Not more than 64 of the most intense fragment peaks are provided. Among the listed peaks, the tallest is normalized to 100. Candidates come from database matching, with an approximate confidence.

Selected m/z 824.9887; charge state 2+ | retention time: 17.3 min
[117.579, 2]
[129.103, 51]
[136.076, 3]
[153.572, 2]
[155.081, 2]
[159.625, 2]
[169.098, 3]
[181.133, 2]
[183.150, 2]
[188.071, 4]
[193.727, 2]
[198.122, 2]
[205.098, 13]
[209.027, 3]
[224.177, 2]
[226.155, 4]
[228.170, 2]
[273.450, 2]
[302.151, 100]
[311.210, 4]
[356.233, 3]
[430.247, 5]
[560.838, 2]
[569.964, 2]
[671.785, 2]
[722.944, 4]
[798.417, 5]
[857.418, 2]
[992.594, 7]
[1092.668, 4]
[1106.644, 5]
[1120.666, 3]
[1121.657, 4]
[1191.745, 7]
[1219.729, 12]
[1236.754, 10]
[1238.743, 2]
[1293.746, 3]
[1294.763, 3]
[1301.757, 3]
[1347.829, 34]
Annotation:
* 205.098 = y1
* 224.177 = b2-18
* 226.155 = int KP
* 228.170 = int VK
* 302.151 = y2
* 356.233 = b3
* 430.247 = y3
* 560.838 = b11^2+
* 722.944 = b14^2+
* 1092.668 = a11
* 1120.666 = b11
* 1219.729 = b12
* 1293.746 = y12
* 1347.829 = b13
Putative IDs:
1. KLNPQVRGGVAVKPW - fairly high
Chemical formula: C76H125N23O18
Monoisotopic mass: 1647.9573 Da
Precursor error: +3.4 ppm
Matched intensity: 58%
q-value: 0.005
Organism: Nitrospira moscoviensis
Order not shown by the fragments: K1-N3, P4-A11

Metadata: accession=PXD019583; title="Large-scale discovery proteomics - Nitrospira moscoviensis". The biological source of the sample is Nitrospira moscoviensis. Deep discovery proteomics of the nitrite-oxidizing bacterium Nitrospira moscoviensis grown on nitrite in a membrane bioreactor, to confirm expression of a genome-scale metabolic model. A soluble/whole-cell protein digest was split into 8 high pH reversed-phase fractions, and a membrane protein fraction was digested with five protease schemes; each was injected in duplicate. Sample conditions: strain: M-1; genome: NZ_CP011801.1; material: cells; medium: NOB mineral salts medium with nitrite; setting: membrane bioreactor, steady state; extract: membrane protein fraction (DDM solubilised). Enzyme used for proteolysis: chymotrypsin. Instrument of acquisition: Q Exactive.